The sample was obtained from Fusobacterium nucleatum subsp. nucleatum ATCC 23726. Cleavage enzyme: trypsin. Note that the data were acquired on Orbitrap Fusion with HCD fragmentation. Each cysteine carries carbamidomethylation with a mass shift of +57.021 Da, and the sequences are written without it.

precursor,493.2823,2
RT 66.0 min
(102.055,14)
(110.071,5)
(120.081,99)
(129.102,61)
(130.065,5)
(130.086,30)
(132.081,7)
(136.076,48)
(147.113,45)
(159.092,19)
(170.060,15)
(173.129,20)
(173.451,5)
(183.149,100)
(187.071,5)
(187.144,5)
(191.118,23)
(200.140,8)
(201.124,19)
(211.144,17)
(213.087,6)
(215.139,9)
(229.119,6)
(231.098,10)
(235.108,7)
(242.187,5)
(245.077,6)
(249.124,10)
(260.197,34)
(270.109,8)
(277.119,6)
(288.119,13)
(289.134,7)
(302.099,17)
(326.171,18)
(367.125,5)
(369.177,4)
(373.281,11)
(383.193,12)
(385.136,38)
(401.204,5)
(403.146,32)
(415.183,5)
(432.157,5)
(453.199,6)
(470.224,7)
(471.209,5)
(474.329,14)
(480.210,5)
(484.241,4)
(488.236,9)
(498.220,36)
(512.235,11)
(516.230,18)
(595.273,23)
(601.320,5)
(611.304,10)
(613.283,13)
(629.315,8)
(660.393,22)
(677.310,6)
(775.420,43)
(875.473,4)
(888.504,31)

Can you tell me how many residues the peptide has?
9 residues.

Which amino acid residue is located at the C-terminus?
Residue: lysine (K).

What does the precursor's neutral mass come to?
The value is 984.550 Da, the product of (m/z − 1.00728) and 2.

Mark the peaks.
102.055	imm E
129.102	y1-H2O
130.086	y1-NH3
147.113	y1
183.149	a2
211.144	b2
242.187	y2-H2O
260.197	y2
270.109	int(GET-H2O)
288.119	int(GET)
302.099	int(DGE)
326.171	b3
373.281	y3
383.193	b4
401.204	int(GETI)
403.146	int(DGET)
415.183	int(LDGE)
474.329	y4
484.241	a5
512.235	b5
595.273	b6-H2O
613.283	b6
660.393	y6
775.420	y7
888.504	y8

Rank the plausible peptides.
PLDGETILK (90%) or EEPKELLK (5%)
More than one peptide fits the precursor and some of the fragments.